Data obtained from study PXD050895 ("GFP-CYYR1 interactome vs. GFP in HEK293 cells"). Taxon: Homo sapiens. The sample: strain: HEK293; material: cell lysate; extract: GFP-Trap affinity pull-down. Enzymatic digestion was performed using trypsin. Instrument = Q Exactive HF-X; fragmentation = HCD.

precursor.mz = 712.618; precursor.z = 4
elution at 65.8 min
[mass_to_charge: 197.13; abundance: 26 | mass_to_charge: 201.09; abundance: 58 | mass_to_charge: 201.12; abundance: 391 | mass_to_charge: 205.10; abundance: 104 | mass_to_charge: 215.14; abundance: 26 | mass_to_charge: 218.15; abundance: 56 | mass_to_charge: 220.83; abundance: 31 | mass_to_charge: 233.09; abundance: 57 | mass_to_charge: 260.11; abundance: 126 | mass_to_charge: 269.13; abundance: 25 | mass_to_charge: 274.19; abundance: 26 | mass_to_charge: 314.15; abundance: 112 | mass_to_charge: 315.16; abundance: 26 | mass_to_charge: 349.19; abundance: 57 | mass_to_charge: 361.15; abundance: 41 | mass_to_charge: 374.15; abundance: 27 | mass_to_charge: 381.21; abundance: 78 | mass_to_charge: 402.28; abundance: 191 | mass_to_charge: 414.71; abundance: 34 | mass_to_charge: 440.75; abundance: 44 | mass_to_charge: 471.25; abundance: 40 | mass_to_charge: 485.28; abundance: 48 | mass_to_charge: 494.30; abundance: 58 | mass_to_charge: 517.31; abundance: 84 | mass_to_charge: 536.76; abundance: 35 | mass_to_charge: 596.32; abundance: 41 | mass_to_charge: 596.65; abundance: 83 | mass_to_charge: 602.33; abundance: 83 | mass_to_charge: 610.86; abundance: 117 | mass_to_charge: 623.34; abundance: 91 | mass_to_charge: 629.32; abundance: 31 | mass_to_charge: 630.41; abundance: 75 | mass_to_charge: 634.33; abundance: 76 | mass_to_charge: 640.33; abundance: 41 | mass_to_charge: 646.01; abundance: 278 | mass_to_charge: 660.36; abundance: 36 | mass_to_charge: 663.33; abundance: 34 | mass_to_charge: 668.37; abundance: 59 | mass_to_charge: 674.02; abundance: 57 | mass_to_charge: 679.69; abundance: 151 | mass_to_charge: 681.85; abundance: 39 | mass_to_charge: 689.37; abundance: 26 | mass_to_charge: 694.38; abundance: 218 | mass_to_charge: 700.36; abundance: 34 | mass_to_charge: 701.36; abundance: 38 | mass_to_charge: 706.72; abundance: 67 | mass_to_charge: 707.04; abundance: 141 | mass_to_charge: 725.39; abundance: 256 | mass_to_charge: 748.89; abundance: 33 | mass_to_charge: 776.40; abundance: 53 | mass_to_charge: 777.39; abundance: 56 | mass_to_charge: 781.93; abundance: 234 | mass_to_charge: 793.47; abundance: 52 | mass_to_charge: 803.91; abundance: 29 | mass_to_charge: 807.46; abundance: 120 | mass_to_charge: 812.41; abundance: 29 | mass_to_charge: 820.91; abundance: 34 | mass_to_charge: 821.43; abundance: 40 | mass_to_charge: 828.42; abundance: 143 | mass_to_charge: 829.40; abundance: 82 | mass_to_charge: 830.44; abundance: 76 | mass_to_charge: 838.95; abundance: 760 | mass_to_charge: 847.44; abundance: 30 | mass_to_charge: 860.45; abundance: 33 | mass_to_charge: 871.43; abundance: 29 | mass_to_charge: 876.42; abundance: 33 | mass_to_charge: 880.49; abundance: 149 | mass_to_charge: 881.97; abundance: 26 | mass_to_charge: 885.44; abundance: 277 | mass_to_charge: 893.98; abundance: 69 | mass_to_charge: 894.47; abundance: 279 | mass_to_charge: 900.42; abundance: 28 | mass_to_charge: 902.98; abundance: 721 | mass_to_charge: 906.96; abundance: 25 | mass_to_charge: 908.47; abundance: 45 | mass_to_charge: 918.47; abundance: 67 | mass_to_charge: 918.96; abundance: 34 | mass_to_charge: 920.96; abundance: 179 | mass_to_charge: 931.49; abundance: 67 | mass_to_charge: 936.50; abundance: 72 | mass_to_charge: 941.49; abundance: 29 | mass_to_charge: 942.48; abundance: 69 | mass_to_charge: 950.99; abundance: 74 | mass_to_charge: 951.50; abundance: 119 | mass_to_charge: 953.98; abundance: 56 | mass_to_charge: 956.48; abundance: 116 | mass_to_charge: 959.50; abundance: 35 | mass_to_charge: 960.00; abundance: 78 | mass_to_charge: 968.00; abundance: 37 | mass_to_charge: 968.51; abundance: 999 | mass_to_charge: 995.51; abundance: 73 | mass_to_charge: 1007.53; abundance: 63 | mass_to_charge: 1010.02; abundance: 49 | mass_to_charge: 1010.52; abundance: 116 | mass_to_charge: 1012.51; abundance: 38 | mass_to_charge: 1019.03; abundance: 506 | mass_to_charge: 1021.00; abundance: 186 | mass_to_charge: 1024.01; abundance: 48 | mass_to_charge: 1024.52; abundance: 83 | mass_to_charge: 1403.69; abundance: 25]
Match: ERELTAQIAAGRAEGSEAAELAEIYAK
Probability: 0.99
Theoretical neutral mass: 2846.4410 Da; Matched intensity: 26%; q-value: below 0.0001; Species: Homo sapiens; Measured neutral mass: 2846.443 Da
Peak assignments:
  201.12 y2-17
  885.44 b17(2+)
  694.38 y6
  1021.00 b20(2+)
  920.96 b18(2+)
  828.42 b7
  807.46 y7
  956.48 b19(2+)
  1010.52 y20(2+)
  623.34 y5
  381.21 y3
  995.51 b9-17
  936.50 y8
  918.47 y18(2+)
  1007.53 y9
  494.30 y4
  674.02 y20(3+)
  218.15 y2
  953.98 y19(2+)
  640.33 b12-17(2+)
  471.25 b8(2+)
  700.36 b6
  820.91 b16(2+)
  414.71 b7(2+)
  876.42 b17-18(2+)
  748.89 b14(2+)
  629.32 b5
  812.41 b16-17(2+)
  941.49 b8
  315.16 b5(2+)